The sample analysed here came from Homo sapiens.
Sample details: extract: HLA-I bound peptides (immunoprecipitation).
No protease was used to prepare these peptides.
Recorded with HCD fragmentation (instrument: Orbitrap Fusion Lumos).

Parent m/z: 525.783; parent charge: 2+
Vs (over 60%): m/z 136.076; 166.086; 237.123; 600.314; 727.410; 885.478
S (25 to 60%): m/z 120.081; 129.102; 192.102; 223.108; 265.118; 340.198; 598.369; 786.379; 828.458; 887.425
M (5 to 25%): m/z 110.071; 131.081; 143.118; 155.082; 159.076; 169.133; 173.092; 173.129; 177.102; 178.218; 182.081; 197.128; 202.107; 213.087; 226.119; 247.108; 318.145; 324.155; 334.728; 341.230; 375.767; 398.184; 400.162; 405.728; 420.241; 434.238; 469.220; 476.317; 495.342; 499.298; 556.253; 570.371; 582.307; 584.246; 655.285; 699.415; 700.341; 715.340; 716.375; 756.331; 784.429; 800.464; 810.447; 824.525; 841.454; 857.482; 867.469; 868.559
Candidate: ALRASVETGF
Estimated probability: 99%
Other contenders: none in contention
Modified residues: none
Elemental formula: C46H75N13O15
Intensity explained: 43%
Bonds covered: 6 of 9
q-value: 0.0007
Protein: Ferroptosis suppressor protein 1 (AIFM2, Q9BRQ8)
Protein positions: 52-61
Protein's organism: Homo sapiens
Observed mass: 1049.551 Da
Order not fixed by the main ion series: A1-R3, A4-S5
Fragment ions: 120.081 [Imm-F] | 166.086 [y1] | 223.108 [y2] | 324.155 [y3] | 341.230 [b3] | 405.728 [b8-H2O++] | 434.238 [b9-H2O++] | 499.298 [b5] | 570.371 [a6] | 598.369 [b6] | 699.415 [a7] | 727.410 [b7] | 800.464 [a8] | 810.447 [b8-H2O] | 828.458 [b8] | 857.482 [a9] | 867.469 [b9-H2O] | 885.478 [b9]
Probably mixed in: YTADPYHAL (2+), giving 265.118 [b2] | 340.198 [y3] | 600.314 [y5] | 715.340 [y6] | 786.379 [y7] | 887.425 [y8]